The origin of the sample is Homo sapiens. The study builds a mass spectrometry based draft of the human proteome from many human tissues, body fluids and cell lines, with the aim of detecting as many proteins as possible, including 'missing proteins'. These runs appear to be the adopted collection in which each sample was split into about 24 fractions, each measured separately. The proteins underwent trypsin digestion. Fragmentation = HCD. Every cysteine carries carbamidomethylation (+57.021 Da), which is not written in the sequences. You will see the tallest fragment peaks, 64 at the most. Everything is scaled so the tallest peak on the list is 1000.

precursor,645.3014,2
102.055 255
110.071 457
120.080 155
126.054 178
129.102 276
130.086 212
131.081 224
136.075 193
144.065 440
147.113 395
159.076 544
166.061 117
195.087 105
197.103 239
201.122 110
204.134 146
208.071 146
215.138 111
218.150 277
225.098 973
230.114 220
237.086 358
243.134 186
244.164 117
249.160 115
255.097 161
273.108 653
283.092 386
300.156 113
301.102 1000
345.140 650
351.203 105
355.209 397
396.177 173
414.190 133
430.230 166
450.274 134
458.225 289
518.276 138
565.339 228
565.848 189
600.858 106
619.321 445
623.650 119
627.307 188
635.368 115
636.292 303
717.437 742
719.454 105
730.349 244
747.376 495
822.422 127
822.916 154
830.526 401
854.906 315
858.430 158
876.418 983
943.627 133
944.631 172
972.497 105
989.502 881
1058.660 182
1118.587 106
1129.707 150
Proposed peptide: (ac)-EELEQTYHAK, probability 99%
PTMs: acetylation on the N-terminus; Error: -4.1 ppm; Precursor neutral mass: 1288.588 Da; Stretches of unproven order: E1-E2
Explained peaks: [(102.055, "Imm-E"), (110.071, "Imm-H"), (129.102, "y1-H2O"), (130.086, "y1-NH3"), (136.075, "Imm-Y"), (144.065, "a1"), (147.113, "y1"), (201.122, "y2-NH3"), (215.138, "internal EL-CO"), (218.150, "y2"), (230.114, "internal QT"), (243.134, "internal EL"), (273.108, "a2"), (283.092, "b2-H2O"), (301.102, "b2"), (355.209, "y3"), (396.177, "b3-H2O"), (414.190, "b3"), (518.276, "y4"), (619.321, "y5"), (636.292, "precursor-H2O++"), (730.349, "y6-NH3"), (747.376, "y6"), (876.418, "y7"), (989.502, "y8")]